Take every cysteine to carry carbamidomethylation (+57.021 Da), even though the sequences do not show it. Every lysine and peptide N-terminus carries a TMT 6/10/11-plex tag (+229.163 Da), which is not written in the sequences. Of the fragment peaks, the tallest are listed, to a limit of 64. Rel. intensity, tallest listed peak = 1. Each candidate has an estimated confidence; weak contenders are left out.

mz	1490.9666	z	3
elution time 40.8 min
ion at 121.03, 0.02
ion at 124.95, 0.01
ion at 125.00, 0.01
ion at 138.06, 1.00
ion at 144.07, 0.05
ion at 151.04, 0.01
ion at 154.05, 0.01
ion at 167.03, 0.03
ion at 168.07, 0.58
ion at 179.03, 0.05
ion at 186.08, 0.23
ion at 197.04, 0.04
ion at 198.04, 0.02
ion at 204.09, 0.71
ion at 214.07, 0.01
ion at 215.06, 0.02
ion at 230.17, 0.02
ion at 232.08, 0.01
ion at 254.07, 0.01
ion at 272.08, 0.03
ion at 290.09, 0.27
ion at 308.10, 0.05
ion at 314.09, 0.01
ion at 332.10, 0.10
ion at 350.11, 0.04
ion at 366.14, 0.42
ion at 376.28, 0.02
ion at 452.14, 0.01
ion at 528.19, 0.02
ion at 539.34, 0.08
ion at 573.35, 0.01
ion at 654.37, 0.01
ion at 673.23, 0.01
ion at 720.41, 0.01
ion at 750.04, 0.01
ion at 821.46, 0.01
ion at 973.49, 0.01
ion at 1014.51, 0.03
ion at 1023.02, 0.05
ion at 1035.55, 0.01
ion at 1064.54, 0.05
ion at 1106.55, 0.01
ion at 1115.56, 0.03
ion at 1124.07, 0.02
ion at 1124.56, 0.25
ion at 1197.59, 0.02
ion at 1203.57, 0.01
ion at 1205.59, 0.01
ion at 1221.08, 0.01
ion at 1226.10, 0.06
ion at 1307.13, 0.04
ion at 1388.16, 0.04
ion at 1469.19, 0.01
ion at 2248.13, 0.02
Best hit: LTEFTHN(HexNAc5Hex4Fuc1NeuGc2)STMDYK via the M+2 peak - good, 90%
Chemical formula: C177[13C]8H292N26[15N]2O95S
Theoretical neutral mass: 4467.8809 Da
Matched intensity: 86%
From protein: Complement factor H (Cfh, P06909)
Organism: Mus musculus
Observed mass: 4469.878 Da (M+2 peak)
Order not fixed by the main ion series: L1-E3, H6-N7, S8-M10
Assigned peaks:
  376.28 y(1)
  539.34 y(2)
  654.37 y(3)
  973.49 y(6)
  573.35 b(3)
  720.41 b(4)
  821.46 b(5)
  138.06 HexNAc fragment oxonium
  144.07 HexNAc fragment oxonium
  168.07 HexNAc-2H2O oxonium
  186.08 HexNAc-H2O oxonium
  204.09 HexNAc oxonium
  290.09 NeuGc-H2O oxonium
  308.10 NeuGc oxonium
  366.14 HexHexNAc oxonium
  528.19 Hex2HexNAc oxonium
  750.04 Y1^3+
  1023.02 Y0^2+
  1124.56 Y1^2+
  1197.59 Y1+Fuc^2+
  1226.10 Y2^2+
  1307.13 Y3^2+
  1388.16 Y4^2+
  1469.19 Y5^2+
  2248.13 Y1
  230.17 cleaved tag

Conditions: Sample source (organism): Mus musculus. Plasma from pre-diabetic NOD mice (a type 1 diabetes model) was profiled as whole depleted plasma and as plasma-derived extracellular vesicle fractions. The aim was to test whether parallel analysis increases proteome depth and helps find tissue-enriched proteins. Plasma depleted of albumin, transferrin and IgG, TMT 10-plex labelled, peptides fractionated by HiRIEF (IPG 3-10), then LC-MS/MS on Q Exactive HF. Sample details: strain: NOD; fraction: HiRIEF fraction 01. The proteins were cleaved with trypsin. Acquisition details: instrument Q Exactive HF, fragmentation HCD.